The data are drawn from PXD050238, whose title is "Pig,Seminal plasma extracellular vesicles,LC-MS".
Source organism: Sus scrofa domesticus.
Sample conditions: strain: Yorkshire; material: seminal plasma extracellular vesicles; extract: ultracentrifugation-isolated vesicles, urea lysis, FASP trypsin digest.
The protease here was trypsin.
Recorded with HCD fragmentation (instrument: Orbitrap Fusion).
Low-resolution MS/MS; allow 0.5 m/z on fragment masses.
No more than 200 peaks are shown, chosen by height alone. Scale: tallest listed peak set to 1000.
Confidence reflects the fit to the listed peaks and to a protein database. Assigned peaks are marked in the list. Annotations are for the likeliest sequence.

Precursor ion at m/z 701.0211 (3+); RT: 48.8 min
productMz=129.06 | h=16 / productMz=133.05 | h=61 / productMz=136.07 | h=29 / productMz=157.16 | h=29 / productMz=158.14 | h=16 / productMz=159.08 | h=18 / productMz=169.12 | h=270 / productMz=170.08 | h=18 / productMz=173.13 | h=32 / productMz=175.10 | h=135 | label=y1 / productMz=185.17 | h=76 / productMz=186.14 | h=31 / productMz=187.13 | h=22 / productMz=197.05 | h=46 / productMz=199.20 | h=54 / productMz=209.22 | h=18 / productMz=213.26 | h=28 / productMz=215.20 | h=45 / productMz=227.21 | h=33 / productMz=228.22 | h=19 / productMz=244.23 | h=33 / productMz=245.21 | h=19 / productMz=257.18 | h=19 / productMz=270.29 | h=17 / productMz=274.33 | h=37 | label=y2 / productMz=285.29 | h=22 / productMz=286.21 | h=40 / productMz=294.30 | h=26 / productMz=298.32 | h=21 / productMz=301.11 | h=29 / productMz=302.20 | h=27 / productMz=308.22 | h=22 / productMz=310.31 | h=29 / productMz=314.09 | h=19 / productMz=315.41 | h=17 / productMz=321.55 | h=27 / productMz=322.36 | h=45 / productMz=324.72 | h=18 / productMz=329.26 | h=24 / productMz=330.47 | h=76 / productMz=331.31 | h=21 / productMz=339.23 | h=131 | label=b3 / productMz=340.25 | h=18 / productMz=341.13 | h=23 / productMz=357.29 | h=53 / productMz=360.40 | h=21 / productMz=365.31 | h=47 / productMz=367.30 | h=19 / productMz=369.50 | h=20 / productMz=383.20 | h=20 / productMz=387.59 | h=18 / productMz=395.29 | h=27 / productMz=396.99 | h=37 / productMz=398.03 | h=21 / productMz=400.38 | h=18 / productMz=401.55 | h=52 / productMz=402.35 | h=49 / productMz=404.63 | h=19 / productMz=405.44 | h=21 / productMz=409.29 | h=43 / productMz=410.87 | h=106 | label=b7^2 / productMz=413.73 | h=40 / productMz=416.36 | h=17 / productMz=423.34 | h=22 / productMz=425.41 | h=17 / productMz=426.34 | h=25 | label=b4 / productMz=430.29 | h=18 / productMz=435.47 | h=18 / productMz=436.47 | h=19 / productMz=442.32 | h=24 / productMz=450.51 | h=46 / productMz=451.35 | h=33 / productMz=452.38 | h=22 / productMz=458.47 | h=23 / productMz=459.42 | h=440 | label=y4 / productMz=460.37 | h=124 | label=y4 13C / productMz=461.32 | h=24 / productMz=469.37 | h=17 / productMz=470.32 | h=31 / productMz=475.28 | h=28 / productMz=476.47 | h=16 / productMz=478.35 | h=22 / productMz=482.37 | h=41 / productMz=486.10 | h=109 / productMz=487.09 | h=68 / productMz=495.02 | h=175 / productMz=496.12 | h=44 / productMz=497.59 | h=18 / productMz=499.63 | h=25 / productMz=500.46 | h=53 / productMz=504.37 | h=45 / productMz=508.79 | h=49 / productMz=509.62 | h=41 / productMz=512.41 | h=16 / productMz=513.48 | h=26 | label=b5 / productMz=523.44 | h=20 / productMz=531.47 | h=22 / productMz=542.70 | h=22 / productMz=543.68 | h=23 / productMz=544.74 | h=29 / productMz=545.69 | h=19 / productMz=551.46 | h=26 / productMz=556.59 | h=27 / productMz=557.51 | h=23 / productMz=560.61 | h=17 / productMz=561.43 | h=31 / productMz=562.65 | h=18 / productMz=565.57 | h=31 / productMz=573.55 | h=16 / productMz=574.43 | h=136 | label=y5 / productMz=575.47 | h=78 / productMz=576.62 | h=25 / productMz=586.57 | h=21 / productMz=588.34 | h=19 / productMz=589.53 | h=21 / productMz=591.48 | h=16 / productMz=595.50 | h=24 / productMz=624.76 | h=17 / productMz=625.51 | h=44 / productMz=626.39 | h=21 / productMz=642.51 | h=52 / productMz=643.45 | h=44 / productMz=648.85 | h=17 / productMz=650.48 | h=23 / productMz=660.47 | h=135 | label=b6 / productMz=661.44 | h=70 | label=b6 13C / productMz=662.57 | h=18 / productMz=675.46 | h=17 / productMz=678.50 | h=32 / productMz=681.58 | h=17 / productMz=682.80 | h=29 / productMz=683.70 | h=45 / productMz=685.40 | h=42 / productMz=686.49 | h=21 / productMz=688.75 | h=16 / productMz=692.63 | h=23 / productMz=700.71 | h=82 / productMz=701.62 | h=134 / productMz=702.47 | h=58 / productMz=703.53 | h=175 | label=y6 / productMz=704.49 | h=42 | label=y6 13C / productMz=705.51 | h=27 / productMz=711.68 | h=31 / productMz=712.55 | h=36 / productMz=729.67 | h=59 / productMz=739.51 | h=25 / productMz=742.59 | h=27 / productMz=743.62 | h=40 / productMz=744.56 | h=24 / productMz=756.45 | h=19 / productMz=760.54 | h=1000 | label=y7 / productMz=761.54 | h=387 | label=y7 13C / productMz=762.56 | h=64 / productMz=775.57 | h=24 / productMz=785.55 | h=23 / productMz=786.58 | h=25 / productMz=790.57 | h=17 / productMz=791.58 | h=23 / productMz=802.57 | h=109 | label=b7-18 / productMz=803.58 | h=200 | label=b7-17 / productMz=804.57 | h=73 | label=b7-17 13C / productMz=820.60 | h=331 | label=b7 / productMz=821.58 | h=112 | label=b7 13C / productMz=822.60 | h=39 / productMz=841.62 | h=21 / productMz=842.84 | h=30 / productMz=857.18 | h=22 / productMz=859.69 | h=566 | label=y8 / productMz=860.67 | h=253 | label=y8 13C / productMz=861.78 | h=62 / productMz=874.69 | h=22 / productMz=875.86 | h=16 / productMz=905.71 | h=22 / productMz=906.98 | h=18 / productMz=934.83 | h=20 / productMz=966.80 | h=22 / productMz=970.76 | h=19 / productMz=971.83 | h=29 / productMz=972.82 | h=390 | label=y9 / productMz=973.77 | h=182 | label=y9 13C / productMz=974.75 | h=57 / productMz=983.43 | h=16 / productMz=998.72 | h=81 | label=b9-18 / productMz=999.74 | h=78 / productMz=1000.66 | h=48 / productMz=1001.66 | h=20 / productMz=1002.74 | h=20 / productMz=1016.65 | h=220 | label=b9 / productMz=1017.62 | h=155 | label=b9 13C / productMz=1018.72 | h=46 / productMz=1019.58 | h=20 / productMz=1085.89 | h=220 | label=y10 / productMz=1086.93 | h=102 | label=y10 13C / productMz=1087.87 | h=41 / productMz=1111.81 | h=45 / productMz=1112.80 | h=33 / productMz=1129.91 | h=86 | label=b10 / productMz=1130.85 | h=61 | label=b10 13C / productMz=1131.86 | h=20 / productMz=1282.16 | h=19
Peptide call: QPLSSM[Oxidation]C[Carbamidomethyl]PVIIVGEDGQVR (0.99)
Modifications: oxidation on M6 and carbamidomethylation on C7
Theoretical neutral mass: 2100.0344 Da
Explained intensity: 52%
Bonds covered: 14 of 18
Neutral mass: 2100.041 Da